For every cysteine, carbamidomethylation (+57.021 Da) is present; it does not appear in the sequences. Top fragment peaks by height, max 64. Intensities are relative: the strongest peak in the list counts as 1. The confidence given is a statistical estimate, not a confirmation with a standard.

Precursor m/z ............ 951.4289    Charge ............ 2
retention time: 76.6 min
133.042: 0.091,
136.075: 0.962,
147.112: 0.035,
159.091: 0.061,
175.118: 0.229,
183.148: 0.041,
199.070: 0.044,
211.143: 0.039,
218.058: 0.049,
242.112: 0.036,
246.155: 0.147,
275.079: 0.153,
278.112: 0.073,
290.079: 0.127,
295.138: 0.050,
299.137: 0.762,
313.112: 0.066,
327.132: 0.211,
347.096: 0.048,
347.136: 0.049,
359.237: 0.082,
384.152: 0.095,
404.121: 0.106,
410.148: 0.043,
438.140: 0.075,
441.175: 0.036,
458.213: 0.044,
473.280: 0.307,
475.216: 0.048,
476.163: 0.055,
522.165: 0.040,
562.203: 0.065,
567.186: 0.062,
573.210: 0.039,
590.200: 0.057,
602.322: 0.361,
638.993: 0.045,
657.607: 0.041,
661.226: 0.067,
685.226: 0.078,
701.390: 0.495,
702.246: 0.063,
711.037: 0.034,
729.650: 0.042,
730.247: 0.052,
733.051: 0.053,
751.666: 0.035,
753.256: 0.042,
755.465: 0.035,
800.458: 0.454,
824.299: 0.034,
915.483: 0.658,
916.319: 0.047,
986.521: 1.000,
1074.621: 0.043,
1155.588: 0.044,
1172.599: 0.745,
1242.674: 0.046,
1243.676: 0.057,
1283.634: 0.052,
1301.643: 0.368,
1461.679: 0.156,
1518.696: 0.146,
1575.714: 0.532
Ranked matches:
- YYGGCEWADVVENLAR	99%
PTMs: only the fixed ones | Molecular formula: C84H120N22O27S | Error: +1.0 ppm | Backbone bonds with an ion: 14 of 15 | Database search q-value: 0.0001 | Order taken from the database: none
Ion assignments:
133.042: 0.091 immonium C(cam),
136.075: 0.962 immonium Y,
147.112: 0.035 unknown,
159.091: 0.061 immonium W,
175.118: 0.229 y1,
183.148: 0.041 unknown,
199.070: 0.044 unknown,
211.143: 0.039 unknown,
218.058: 0.049 int(GC),
242.112: 0.036 unknown,
246.155: 0.147 y2,
275.079: 0.153 int(GGC),
278.112: 0.073 int(YGG),
290.079: 0.127 int(CE),
295.138: 0.050 unknown,
299.137: 0.762 a2,
313.112: 0.066 unknown,
327.132: 0.211 b2,
347.096: 0.048 unknown,
347.136: 0.049 unknown,
359.237: 0.082 y3,
384.152: 0.095 b3,
404.121: 0.106 int(GGCE),
410.148: 0.043 unknown,
438.140: 0.075 int(YGGC),
441.175: 0.036 b4,
458.213: 0.044 unknown,
473.280: 0.307 y4,
475.216: 0.048 unknown,
476.163: 0.055 unknown,
522.165: 0.040 unknown,
562.203: 0.065 unknown,
567.186: 0.062 unknown,
573.210: 0.039 unknown,
590.200: 0.057 unknown,
602.322: 0.361 y5,
638.993: 0.045 unknown,
657.607: 0.041 unknown,
661.226: 0.067 unknown,
685.226: 0.078 unknown,
701.390: 0.495 y6,
702.246: 0.063 a6,
711.037: 0.034 unknown,
729.650: 0.042 unknown,
730.247: 0.052 b6,
733.051: 0.053 unknown,
751.666: 0.035 unknown,
753.256: 0.042 unknown,
755.465: 0.035 unknown,
800.458: 0.454 y7,
824.299: 0.034 unknown,
915.483: 0.658 y8,
916.319: 0.047 b7,
986.521: 1.000 y9,
1074.621: 0.043 unknown,
1155.588: 0.044 unknown,
1172.599: 0.745 y10,
1242.674: 0.046 unknown,
1243.676: 0.057 unknown,
1283.634: 0.052 y11-H2O,
1301.643: 0.368 y11,
1461.679: 0.156 y12,
1518.696: 0.146 y13,
1575.714: 0.532 y14

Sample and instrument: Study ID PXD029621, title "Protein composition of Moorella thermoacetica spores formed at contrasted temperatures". Sample organism: Moorella thermoacetica ATCC 39073. Spores lysed by bead beating, proteins given a short SDS-PAGE migration and in-gel trypsin digestion; nanoLC C18 75-min gradient on a Q Exactive Plus, data-dependent HCD, label-free spectral counting. The peptides come from proteins digested with trypsin. Instrument and fragmentation method: Exactive Plus, HCD.